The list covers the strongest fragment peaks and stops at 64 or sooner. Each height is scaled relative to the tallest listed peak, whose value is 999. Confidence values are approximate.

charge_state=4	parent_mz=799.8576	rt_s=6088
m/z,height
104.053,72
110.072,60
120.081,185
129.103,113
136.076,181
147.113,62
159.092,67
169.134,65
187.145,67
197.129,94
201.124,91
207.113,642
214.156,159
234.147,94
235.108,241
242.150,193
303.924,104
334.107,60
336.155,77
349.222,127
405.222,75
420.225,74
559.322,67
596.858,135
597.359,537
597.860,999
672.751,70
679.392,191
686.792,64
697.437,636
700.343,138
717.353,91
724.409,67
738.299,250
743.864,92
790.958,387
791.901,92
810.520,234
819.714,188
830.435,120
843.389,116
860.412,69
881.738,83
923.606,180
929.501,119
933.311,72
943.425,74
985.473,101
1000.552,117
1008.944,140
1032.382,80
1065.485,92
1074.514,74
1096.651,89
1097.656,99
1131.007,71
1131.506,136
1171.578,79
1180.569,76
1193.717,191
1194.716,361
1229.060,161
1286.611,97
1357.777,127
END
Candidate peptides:
#1 SFTSMDAPVMIMNGKDEMHDVEDELAQR (90%)
Molecular formula: C132H210N36O48S4
Calculated monoisotopic mass: 3195.3981 Da
Error: +1.0 ppm
Bonds covered: 11 of 27
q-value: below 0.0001
Source protein: Gamma-adducin (Add3, Q9QYB5)
Protein positions: 618-645
Organism: Mus musculus
Precursor neutral mass: 3195.401 Da
Residues the ladder does not order: S1-F2, S4-M5, P8-V9, N13-H19, D20-V21, E22-R28
Fragment assignments: 860.41 y7, 1074.51 y9, 943.43 y16²⁺, 1008.94 y17²⁺, 1065.49 y18²⁺, 1131.01 y19²⁺, 1229.06 y21²⁺, 819.71 y21³⁺, 843.39 y22³⁺, 881.74 y23³⁺, 235.11 b2, 336.16 b3, 207.11 a2, 334.11 SMD internal, 104.05 imm(M), 110.07 imm(H), 120.08 imm(F), 1131.51 y19²⁺ isotope

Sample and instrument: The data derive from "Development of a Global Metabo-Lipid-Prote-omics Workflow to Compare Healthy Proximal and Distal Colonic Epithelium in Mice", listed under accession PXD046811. The biological source of the sample is Mus musculus. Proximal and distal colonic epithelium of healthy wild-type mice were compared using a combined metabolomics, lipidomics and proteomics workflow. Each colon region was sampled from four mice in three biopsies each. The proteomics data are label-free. Experimental condition: genotype: wild type; health: healthy. Digest: trypsin. Mass spectrometer: Q Exactive HF-X. Fragmentation method: HCD.